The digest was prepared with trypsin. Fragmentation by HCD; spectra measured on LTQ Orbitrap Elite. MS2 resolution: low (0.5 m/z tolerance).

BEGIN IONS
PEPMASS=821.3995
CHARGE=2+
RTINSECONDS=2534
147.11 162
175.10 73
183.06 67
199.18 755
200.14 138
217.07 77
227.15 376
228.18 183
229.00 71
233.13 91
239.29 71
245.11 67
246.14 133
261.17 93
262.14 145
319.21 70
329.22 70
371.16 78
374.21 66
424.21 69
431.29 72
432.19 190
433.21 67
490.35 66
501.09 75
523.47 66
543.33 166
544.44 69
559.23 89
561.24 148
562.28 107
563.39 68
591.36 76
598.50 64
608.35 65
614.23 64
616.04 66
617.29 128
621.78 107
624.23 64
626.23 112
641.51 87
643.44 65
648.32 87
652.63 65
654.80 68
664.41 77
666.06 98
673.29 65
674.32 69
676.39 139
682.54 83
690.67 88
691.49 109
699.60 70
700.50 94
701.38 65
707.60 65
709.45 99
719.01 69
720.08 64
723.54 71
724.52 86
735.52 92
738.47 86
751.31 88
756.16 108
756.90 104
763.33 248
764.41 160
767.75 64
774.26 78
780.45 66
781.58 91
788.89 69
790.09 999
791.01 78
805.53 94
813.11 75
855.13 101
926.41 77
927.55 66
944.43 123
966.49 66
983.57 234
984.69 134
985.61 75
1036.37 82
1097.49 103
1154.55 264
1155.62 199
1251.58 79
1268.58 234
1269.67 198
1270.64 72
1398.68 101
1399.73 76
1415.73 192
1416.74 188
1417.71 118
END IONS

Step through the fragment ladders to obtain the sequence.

The uncharged mass of the precursor at m/z 821.3995 (2+) is 1640.784 Da.

In the y series, reading runs from the C-terminus and begins at water plus a proton (19.018):
y1 147.11: +128.09 = K/Q
y2 246.14: +99.03 = V
y3 432.19: +186.05 = W
y4 561.24: +129.05 = E
y5 676.39: +115.15 = D
y6 763.33: +86.94 = S
y7 926.41: +163.08 = Y
y8 983.57: +57.16 = G
y9 1097.49: +113.92 = N
y10 1154.55: +57.06 = G
y11 1268.58: +114.03 = N
y12 1415.73: +147.15 = F
Going from the last y ion to the whole peptide (MH+): 226.06 = a gap that could be E + P, or L/I + L/I

The b series is read from the N-terminus and starts from a proton (1.007):
b2 227.15: +226.14 = a gap that could be E + P, or L/I + L/I
b3 374.21: +147.06 = F
b? 966.49: +592.28 = residues not identified by this step

Combined: <gap 226.14>FNGNGYSDEWV(K/Q). These steps give only the mass of each gap.

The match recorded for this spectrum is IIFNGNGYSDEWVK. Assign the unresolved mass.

226.14: II, 226.168 by calculation
Whole peptide: calculated 1640.783 Da, measured 1640.784.

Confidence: very strong
Fragment assignments:
y(1) 147.11
a(2) 199.18
b(2) 227.15
y(2) 246.14
b(3) 374.21
y(3) 432.19
y(3) iso1 433.21
y(4)-H2O 543.33
y(4)-H2O iso1 544.44
y(4) 561.24
y(5) 676.39
y(6) 763.33
y(7) 926.41
b(9) 966.49
y(8) 983.57
y(8) iso1 984.69
y(9) 1097.49
y(10) 1154.55
y(10) iso1 1155.62
y(11)-NH3 1251.58
y(11) 1268.58
y(11) iso1 1269.67
y(12) 1415.73
y(12) iso1 1416.74